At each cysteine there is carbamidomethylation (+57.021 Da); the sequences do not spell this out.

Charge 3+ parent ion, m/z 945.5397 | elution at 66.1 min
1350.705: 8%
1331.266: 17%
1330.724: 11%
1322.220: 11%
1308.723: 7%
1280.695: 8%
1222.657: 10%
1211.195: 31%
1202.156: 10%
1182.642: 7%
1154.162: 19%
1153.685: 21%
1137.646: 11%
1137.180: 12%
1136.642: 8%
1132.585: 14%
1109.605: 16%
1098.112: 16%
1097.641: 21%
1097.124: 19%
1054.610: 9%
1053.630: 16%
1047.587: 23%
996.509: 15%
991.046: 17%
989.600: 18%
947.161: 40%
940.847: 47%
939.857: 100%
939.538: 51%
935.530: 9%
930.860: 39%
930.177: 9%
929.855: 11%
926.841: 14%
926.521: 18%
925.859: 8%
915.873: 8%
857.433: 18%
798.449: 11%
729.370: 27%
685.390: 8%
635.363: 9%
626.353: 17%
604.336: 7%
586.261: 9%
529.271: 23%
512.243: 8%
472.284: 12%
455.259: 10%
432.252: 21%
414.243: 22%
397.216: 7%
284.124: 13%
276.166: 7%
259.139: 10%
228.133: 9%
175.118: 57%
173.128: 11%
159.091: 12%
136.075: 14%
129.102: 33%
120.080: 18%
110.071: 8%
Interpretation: (ac)-SKRDIVLTNVTVVQLLRQPCPVTR
Certainty: near certain
Mods: acetylation on the N-terminus
Backbone bonds with an ion: 12 of 23
Ion assignments: 175.118 -> y1; 228.133 -> y4-NH3^2; 259.139 -> y2-NH3; 276.166 -> y2; 397.216 -> b3-NH3; 414.243 -> b3; 455.259 -> y4-NH3; 472.284 -> y4; 512.243 -> b4-NH3; 529.271 -> b4; 626.353 -> b11-H2O^2; 635.363 -> b11^2; 729.370 -> y6; 798.449 -> b14^2; 857.433 -> y7; 939.538 -> precursor-H2O^3; 939.857 -> precursor-NH3^3; 989.600 -> b17^2; 991.046 -> y17^2; 996.509 -> y8-NH3; 1047.587 -> y18^2; 1053.630 -> b18^2; 1097.124 -> y19^2; 1109.605 -> y9-NH3; 1153.685 -> y20^2; 1211.195 -> y21^2; 1222.657 -> y10-NH3; 1322.220 -> b23-NH3^2; 1330.724 -> b23^2; 1350.705 -> y11-NH3

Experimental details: The sample is from Homo sapiens. Sample conditions: material: ejaculated spermatozoa. The protein sample was treated with trypsin for digestion. The method of fragmentation was HCD.